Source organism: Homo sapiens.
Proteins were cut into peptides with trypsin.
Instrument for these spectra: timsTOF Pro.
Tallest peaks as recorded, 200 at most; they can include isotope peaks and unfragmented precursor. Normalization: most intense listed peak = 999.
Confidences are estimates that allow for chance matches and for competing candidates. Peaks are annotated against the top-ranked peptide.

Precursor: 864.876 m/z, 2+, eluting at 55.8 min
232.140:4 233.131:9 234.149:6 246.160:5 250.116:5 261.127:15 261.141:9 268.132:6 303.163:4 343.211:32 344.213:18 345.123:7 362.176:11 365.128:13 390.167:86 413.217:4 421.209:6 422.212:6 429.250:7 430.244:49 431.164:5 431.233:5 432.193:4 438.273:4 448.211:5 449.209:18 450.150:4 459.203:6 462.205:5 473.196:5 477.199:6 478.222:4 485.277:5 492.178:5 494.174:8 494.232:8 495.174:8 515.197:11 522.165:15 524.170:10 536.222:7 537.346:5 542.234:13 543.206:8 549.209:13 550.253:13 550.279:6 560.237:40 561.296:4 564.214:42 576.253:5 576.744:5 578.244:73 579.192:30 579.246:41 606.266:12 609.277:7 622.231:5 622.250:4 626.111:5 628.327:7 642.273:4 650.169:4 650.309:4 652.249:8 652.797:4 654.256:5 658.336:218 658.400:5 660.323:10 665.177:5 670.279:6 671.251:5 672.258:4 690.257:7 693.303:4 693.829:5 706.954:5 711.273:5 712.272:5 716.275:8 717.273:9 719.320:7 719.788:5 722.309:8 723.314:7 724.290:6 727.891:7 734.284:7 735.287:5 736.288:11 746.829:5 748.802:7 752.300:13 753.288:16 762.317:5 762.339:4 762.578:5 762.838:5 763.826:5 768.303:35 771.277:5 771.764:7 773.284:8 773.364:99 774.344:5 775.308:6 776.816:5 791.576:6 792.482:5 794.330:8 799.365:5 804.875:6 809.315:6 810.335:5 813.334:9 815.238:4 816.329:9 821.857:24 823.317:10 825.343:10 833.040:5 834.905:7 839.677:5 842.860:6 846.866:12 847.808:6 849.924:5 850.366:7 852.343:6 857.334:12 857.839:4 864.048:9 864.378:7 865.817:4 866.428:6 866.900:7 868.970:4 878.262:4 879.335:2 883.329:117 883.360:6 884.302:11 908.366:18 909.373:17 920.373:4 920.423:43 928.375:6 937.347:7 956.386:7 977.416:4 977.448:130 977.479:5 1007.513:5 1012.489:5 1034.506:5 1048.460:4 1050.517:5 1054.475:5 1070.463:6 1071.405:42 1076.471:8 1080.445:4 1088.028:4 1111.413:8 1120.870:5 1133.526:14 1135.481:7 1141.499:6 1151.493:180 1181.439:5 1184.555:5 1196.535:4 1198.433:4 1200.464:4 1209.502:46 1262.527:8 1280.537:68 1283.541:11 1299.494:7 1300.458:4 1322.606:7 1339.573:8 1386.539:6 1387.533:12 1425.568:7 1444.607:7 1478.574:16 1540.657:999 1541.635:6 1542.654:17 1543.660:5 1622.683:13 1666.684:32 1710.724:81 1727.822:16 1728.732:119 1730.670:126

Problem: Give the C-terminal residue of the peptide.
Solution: Arginine (R)

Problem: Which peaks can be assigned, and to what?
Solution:
y2 +AR: 246.160
y3 +P: 343.211
y4 +S: 430.244
y6 +PM: 658.336
y7 +D: 773.364
y8 +F: 920.423
y9 +G: 977.448
y10 +C[Propionamide]: 1151.493
y10^2: 576.253
y11 +E: 1280.537
y12^2 +Y: 722.309
y13 +P: 1540.657
b4: 449.209
b5 +E: 578.244
b6 +C[Propionamide]: 752.300
b7 +G: 809.315
b8 +F: 956.386
b9 +D: 1071.405
b11 +PM: 1299.494
b12 +S: 1386.539
y4-NH3: 413.217
y11-H2O: 1262.527
y12-H2O: 1425.568
y13-NH3^2: 762.317
b3-H2O: 268.132
b5-H2O: 560.237
b6-H2O: 734.284
a4: 421.209
a5: 550.253
parent: 1728.732
int(PYE): 390.167
int(C[Propionamide]GFD): 494.174
int(PYEC[Propionamide]): 564.214
int(PYEC[Propionamide]GF): 768.303
b5 iso1: 579.246
b6-H2O iso1: 735.287

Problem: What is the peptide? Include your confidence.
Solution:
* STPYEC[Propionamide]GFDPMSPAR, 0.99

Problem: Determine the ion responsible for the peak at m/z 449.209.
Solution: Peak at m/z 449.209, assigned b4: the first 4 residues (STPY), charge 1+.

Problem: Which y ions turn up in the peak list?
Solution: y2, y3, y4, y6, y7, y8, y9, y10, y11, y12 and y13.